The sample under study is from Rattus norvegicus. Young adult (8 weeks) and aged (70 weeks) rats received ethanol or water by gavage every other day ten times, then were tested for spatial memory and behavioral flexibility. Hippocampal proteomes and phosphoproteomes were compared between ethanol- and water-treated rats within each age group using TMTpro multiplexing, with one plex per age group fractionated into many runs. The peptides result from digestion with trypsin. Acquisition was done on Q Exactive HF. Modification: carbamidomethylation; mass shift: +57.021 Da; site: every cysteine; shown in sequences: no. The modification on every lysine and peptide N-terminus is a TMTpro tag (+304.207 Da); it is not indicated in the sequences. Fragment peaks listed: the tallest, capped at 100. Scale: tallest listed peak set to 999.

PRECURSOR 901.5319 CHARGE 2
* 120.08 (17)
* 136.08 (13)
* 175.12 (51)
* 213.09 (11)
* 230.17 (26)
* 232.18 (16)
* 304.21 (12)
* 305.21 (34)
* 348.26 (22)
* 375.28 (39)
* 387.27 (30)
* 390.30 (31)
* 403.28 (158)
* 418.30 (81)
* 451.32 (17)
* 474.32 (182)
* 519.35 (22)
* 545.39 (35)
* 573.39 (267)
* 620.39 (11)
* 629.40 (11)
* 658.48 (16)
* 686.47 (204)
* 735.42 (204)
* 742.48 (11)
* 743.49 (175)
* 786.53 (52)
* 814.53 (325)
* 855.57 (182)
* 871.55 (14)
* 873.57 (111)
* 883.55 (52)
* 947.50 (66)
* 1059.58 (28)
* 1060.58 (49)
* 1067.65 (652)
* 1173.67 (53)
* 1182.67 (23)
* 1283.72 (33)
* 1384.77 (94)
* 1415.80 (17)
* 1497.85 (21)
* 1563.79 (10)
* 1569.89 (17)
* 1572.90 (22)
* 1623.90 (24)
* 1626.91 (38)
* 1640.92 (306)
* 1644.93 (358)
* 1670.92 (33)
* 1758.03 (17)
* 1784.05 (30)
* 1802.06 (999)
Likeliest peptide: LTTDPDLILEVLR [99%]
Modifications: only the fixed ones
Elemental formula: C75[13C]7H141N17[15N]2O25
Intensity explained: 50%
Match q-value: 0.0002
Order taken from the database: P5-D6, L9-E10, V11-L12
What each peak is: y1 at 175.12 | cleaved tag at 305.21 | y3 at 387.27 | a1 at 390.30 | b1 at 418.30 | b2 at 519.35 | b3 at 620.39 | y5 at 629.40 | b4 at 735.42 | y6 at 742.48 | y7 at 855.57 | b6 at 947.50 | b7 at 1060.58 | y9 at 1067.65 | b8 at 1173.67 | y10 at 1182.67 | y11 at 1283.72 | y12 at 1384.77 | b10 at 1415.80 | parent at 1802.06